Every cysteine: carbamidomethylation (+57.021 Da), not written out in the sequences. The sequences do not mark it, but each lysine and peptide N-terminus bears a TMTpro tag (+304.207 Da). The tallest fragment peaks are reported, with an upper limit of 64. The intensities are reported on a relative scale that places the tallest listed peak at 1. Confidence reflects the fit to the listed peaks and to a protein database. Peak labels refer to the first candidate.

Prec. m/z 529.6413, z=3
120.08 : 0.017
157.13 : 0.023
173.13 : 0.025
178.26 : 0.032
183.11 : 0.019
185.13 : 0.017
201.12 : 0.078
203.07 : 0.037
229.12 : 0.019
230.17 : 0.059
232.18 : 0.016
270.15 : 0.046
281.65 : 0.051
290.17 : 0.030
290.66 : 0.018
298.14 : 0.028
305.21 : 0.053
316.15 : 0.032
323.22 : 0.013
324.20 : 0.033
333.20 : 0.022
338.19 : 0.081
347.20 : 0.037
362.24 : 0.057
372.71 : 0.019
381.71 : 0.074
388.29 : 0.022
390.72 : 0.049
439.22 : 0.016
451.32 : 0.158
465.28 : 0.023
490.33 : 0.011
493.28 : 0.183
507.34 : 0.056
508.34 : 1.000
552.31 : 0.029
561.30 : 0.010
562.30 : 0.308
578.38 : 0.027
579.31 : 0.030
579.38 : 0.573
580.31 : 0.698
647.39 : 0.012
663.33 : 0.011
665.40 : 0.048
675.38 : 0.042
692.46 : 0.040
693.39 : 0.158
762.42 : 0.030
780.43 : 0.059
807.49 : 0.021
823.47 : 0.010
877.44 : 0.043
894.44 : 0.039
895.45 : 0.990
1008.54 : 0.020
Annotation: 157.13 -> int LA-CO, 173.13 -> int SI-CO, 183.11 -> int SI-H2O, 185.13 -> int LA, 201.12 -> int SI, 203.07 -> int SD, 229.12 -> int DL, 298.14 -> int ISD-H2O, 305.21 -> cleaved tag, 316.15 -> int ISD, 362.24 -> b1, 451.32 -> y1, 465.28 -> a2, 490.33 -> y2-H2O, 493.28 -> b2, 508.34 -> y2, 552.31 -> a3, 562.30 -> b3-H2O, 579.38 -> y3, 580.31 -> b3, 665.40 -> a4, 675.38 -> b4-H2O, 692.46 -> y4, 693.39 -> b4, 762.42 -> b5-H2O, 780.43 -> b5, 807.49 -> y5, 877.44 -> b6-H2O, 895.45 -> b6, 1008.54 -> b7
Ranked matches: {"GMSISDLAGK": "99%"}
Mods: only the fixed ones | Chemical formula: C56[13C]14H121N13[15N]4O21S | Precursor mass error: +1.6 ppm | Intensity explained: 85% | Backbone bonds with an ion: 9 of 9 | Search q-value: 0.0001 | Organism: Mus musculus | Measured neutral mass: 1585.902 Da | Residues the ladder does not order: none

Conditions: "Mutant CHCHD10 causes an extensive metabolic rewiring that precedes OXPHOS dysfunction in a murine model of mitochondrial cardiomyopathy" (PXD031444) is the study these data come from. The analysed material came from Mus musculus. Sample conditions: material: heart. The protein sample was treated with trypsin for digestion. Instrument: Orbitrap Fusion Lumos (fragmentation by HCD).